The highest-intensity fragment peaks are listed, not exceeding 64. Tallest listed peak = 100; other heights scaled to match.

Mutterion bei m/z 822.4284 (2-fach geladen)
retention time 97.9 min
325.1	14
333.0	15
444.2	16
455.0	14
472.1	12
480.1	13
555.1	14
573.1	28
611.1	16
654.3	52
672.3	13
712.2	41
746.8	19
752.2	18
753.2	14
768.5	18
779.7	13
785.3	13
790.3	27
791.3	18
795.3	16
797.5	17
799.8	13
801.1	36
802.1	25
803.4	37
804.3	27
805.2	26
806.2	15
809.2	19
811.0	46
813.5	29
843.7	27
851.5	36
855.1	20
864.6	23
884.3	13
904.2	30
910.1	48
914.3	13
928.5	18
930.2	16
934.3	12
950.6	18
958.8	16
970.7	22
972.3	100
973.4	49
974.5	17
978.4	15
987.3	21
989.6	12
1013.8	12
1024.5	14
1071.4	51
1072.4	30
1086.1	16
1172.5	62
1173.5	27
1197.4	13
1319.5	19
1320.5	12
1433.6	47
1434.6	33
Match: PINFTVFLTMFGEK (secure)
PTMs: none; Matched intensity: 45%; Bonds covered: 9 of 13
Peak identities: 325.1 b3+ | 333.0 y3+ | 444.2 a4+ | 472.1 b4+ | 480.1 y4+ | 555.1 b5-H2O+ | 573.1 b5+ | 611.1 y5+ | 654.3 b6-H2O+ | 672.3 b6+ | 712.2 y6+ | 813.5 prec-H2O++ | 972.3 y8+ | 973.4 y8+ isotope | 1071.4 y9+ | 1072.4 y9+ isotope | 1172.5 y10+ | 1173.5 y10+ isotope | 1319.5 y11+ | 1320.5 y11+ isotope | 1433.6 y12+ | 1434.6 y12+ isotope

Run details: The proteins underwent trypsin digestion. Tandem mass spectra were obtained by CID. Fragment m/z values are accurate only to about 0.5.